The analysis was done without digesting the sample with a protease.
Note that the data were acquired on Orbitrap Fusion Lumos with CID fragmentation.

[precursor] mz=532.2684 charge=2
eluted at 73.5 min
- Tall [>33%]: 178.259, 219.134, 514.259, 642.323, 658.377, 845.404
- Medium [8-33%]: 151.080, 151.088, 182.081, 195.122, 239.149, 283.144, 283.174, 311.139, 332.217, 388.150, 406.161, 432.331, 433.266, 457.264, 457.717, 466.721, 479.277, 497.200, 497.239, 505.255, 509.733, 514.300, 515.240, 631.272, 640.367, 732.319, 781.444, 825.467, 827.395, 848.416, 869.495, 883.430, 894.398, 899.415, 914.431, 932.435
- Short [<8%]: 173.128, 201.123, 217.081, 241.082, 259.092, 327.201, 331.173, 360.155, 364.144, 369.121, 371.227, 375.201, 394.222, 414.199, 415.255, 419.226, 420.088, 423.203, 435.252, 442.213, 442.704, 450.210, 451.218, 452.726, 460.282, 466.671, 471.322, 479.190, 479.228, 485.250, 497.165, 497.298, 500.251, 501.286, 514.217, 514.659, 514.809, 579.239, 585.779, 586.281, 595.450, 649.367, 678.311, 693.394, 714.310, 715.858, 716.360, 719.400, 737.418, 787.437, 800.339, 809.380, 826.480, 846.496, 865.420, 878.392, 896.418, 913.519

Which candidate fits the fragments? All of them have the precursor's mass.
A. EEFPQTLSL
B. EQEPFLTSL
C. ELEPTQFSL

Best fit: A

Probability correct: 99%
Assigned peaks: 845.404 b_7, 658.377 y_6, 219.134 y_2, 406.161 b_3, 631.272 b_5, 932.435 b_8, 388.150 b_3-H2O, 433.266 y_4, 732.319 b_6, 332.217 y_3, 640.367 y_6-H2O, 914.431 b_8-H2O, 827.395 b_7-H2O, 201.123 y_2-H2O, 241.082 b_2-H2O, 714.310 b_6-H2O, 259.092 b_2, 787.437 y_7-H2O, 415.255 y_4-H2O